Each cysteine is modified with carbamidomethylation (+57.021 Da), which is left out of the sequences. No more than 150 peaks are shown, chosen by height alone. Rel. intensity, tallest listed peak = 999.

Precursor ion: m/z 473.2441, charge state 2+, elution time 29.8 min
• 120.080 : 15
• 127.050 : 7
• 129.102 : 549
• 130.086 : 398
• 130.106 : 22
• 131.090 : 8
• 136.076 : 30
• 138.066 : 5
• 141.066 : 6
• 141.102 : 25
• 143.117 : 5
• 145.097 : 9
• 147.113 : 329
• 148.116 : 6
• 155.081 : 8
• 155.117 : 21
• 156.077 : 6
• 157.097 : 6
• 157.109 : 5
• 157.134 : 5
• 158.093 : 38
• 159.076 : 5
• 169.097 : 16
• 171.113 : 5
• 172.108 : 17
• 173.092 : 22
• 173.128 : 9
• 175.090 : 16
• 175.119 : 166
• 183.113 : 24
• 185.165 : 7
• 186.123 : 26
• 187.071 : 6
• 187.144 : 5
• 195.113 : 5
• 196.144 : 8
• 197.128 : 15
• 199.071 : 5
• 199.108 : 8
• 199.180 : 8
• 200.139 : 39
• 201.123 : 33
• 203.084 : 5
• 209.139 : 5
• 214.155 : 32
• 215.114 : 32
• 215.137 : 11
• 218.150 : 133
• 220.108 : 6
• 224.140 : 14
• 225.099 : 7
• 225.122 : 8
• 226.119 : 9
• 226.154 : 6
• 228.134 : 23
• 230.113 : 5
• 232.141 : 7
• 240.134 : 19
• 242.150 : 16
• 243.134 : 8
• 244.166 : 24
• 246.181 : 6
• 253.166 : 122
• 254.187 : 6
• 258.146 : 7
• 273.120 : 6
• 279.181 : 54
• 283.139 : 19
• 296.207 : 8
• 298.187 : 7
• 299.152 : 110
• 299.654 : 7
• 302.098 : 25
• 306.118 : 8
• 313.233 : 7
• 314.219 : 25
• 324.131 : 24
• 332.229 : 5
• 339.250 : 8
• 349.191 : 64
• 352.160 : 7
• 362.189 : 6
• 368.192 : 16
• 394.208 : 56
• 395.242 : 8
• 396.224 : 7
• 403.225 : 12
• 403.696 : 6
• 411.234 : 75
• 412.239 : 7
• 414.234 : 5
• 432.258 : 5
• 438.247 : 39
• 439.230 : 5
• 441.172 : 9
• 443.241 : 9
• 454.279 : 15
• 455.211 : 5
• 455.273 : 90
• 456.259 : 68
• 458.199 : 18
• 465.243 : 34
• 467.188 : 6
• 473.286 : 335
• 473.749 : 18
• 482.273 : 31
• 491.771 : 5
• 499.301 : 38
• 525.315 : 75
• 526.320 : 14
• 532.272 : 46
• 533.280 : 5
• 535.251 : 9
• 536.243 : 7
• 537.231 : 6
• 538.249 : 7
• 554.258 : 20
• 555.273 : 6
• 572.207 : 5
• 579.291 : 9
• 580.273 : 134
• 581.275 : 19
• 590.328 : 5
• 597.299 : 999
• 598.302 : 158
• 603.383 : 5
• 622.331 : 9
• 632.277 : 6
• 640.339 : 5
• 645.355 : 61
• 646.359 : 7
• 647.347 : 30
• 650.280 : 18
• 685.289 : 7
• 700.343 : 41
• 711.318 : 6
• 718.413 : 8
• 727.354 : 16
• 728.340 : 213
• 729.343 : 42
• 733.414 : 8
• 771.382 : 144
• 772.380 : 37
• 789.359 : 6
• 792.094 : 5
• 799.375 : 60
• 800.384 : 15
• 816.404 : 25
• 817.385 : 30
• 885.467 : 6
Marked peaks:
y1-H2O: 129.102
y1-NH3: 130.086
y1-H2O M+1: 130.106
y1-NH3 M+1: 131.090
y1: 147.113
y1 M+1: 148.116
internal DA-CO: 159.076
internal MA-CO: 175.090
internal DA: 187.071
y2-H2O: 200.139
y2-NH3: 201.123
internal MA: 203.084
y2: 218.150
b2-NH3: 279.181
b2: 296.207
b5^2: 299.152
b5^2 M+1: 299.654
internal DAD: 302.098
y3: 349.191
b3-NH3: 394.208
y7^2: 403.696
b3: 411.234
b3 M+1: 412.239
a4: 454.279
internal RDAD: 458.199
b4-NH3: 465.243
b4: 482.273
y5: 535.251
b5-H2O: 579.291
b5-NH3: 580.273
b5-NH3 M+1: 581.275
b5: 597.299
b5 M+1: 598.302
y6-H2O: 632.277
y6: 650.280
a6: 700.343
b6-NH3: 711.318
b6: 728.340
b6 M+1: 729.343
a7: 771.382
a7 M+1: 772.380
y7-NH3: 789.359
b7: 799.375
b7 M+1: 800.384
Interpretation: (+26)-IRDADMAK (90%)
Monoisotopic mass: 944.4750 Da; Observed mass: 944.474 Da

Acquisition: This sample is of Treponema denticola ATCC 35405 origin. Conditions of this sample: strain: ATCC 35405. Protein cleavage by trypsin. Instrument used: Q Exactive.